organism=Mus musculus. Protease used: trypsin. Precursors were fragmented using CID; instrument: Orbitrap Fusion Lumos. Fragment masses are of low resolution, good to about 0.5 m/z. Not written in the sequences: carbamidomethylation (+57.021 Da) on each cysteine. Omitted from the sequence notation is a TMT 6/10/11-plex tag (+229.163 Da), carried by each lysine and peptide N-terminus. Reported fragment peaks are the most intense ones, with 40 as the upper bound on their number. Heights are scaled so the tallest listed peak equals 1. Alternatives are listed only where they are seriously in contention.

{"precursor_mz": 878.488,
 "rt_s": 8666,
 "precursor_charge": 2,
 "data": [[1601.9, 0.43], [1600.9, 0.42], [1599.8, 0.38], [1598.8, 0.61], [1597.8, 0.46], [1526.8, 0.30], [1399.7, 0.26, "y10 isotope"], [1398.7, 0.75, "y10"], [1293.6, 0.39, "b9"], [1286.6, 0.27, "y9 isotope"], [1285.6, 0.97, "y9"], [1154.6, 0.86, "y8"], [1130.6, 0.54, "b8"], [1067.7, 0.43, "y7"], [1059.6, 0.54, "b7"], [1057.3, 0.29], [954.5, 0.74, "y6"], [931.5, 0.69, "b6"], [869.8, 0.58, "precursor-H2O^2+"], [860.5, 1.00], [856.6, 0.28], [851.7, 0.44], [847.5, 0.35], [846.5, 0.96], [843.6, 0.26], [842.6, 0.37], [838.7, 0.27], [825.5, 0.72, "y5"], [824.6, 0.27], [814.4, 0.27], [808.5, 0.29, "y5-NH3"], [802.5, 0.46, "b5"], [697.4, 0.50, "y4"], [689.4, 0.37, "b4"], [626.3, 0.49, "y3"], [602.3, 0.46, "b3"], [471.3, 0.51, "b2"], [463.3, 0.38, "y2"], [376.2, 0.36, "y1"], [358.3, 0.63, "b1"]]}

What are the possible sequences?
- QIMSLEQAYSK 0.99